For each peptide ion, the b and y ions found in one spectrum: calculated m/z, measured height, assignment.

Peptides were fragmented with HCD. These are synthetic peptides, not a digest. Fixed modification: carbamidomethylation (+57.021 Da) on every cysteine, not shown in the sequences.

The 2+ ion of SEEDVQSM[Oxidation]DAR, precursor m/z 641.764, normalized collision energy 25
mz 175.119 intens 7 = y1
mz 217.082 intens 65 = b2
mz 246.156 intens 17 = y2
mz 346.124 intens 23 = b3
mz 361.183 intens 10 = y3
mz 362.158 intens 4 = y6^2
mz 411.692 intens 3 = y7^2
mz 461.151 intens 42 = b4
mz 469.206 intens 1 = y8^2
mz 508.218 intens 12 = y4
mz 533.727 intens 26 = y9^2
mz 560.220 intens 35 = b5
mz 595.250 intens 77 = y5
mz 598.248 intens 3 = y10^2
mz 688.278 intens 13 = b6
mz 723.309 intens 100 = y6
mz 775.310 intens 3 = b7
mz 822.377 intens 28 = y7
mz 922.346 intens 2 = b8
mz 937.404 intens 39 = y8
mz 1037.373 intens 3 = b9
mz 1066.447 intens 38 = y9
mz 1108.410 intens 1 = b10

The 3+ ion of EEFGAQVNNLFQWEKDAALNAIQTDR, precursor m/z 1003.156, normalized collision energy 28
mz 175.119 intens 34 = y1
mz 259.092 intens 73 = b2
mz 290.146 intens 6 = y2
mz 391.194 intens 18 = y3
mz 406.161 intens 11 = b3
mz 463.182 intens 9 = b4
mz 519.252 intens 39 = y4
mz 534.219 intens 18 = b5
mz 632.336 intens 34 = y5
mz 658.352 intens 21 = y12^2
mz 662.278 intens 10 = b6
mz 703.373 intens 30 = y6
mz 722.873 intens 10 = y13^2
mz 761.346 intens 9 = b7
mz 815.913 intens 23 = y14^2
mz 817.416 intens 68 = y7
mz 879.942 intens 16 = y15^2
mz 930.500 intens 51 = y8
mz 953.476 intens 39 = y16^2
mz 1001.537 intens 44 = y9
mz 1010.018 intens 16 = y17^2
mz 1067.040 intens 24 = y18^2
mz 1072.575 intens 35 = y10
mz 1102.516 intens 5 = b10
mz 1124.061 intens 100 = y19^2
mz 1173.595 intens 77 = y20^2
mz 1187.601 intens 38 = y11
mz 1237.625 intens 46 = y21^2
mz 1273.143 intens 22 = y22^2
mz 1301.654 intens 46 = y23^2
mz 1315.696 intens 22 = y12
mz 1359.661 intens 1 = b24^2
mz 1375.188 intens 21 = y24^2
mz 1444.739 intens 16 = y13
mz 1630.818 intens 13 = y14
mz 1758.877 intens 6 = y15
mz 1905.945 intens 4 = y16

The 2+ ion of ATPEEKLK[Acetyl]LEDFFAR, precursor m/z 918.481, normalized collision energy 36
mz 173.092 intens 8 = b2
mz 175.119 intens 31 = y1
mz 246.156 intens 11 = y2
mz 393.224 intens 9 = y3
mz 540.293 intens 93 = y4
mz 654.869 intens 12 = y10^2
mz 655.320 intens 27 = y5
mz 656.325 intens 10 = b6
mz 719.390 intens 3 = y11^2
mz 769.409 intens 6 = b7
mz 784.362 intens 42 = y6
mz 832.438 intens 18 = y13^2
mz 897.446 intens 84 = y7
mz 1067.552 intens 100 = y8
mz 1180.636 intens 91 = y9
mz 1181.641 intens 66 = b10
mz 1308.731 intens 29 = y10
mz 1437.774 intens 17 = y11
mz 1566.816 intens 10 = y12
mz 1663.869 intens 7 = y13

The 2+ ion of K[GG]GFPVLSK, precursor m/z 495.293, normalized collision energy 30
mz 147.113 intens 43 = y1
mz 234.145 intens 100 = y2
mz 272.648 intens 2 = b4^2
mz 300.167 intens 14 = b2
mz 347.229 intens 47 = y3
mz 422.240 intens 2 = b7^2
mz 446.297 intens 8 = y4
mz 447.235 intens 62 = b3
mz 543.350 intens 81 = y5
mz 643.356 intens 40 = b5
mz 690.419 intens 37 = y6
mz 747.440 intens 51 = y7
mz 756.440 intens 42 = b6
mz 843.472 intens 13 = b7

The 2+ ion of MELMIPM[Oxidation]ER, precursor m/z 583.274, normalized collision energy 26
mz 175.119 intens 7 = y1
mz 261.090 intens 57 = b2
mz 331.171 intens 2 = y5^2
mz 374.174 intens 49 = b3
mz 453.233 intens 5 = y7^2
mz 505.215 intens 22 = b4
mz 548.250 intens 100 = y4
mz 618.299 intens 7 = b5
mz 661.334 intens 39 = y5
mz 792.374 intens 46 = y6
mz 905.458 intens 54 = y7
mz 1034.501 intens 6 = y8